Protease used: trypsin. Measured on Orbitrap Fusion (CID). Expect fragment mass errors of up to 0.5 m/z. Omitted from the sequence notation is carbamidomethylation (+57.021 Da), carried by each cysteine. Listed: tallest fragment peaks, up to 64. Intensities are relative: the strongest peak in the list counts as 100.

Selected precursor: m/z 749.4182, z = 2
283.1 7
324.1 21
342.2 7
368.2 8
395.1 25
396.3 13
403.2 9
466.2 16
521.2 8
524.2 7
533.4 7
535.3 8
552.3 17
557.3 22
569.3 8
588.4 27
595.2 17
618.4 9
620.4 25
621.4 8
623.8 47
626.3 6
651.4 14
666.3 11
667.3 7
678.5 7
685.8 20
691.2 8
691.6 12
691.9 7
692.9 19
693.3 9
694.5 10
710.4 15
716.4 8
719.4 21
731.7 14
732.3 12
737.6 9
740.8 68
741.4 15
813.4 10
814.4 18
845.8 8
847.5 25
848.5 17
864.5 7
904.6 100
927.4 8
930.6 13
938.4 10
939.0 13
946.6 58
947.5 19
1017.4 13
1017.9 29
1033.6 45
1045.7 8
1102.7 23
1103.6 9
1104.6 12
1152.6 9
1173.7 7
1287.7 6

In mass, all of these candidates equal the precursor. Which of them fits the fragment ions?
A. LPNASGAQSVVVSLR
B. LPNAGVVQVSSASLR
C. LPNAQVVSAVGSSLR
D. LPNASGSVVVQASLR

Choice B (LPNAGVVQVSSASLR). Counting the matched b and y ions gives 5 for A, 13 for B, 8 for C and 5 for D.

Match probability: 99%
Annotation:
740.8  precursor-H2O++
946.6  y9+
620.4  y6+
847.5  y8+
1102.7  y11+
719.4  y7+
692.9  y14++
947.5  y9+ isotope
848.5  y8+ isotope
552.3  b6+
651.4  b7+
396.3  b4+
1103.6  y11+ isotope
535.3  b6-NH3+
621.4  y6+ isotope
368.2  a4+
1045.7  y10+
1173.7  y12+
533.4  y5+
1287.7  y13+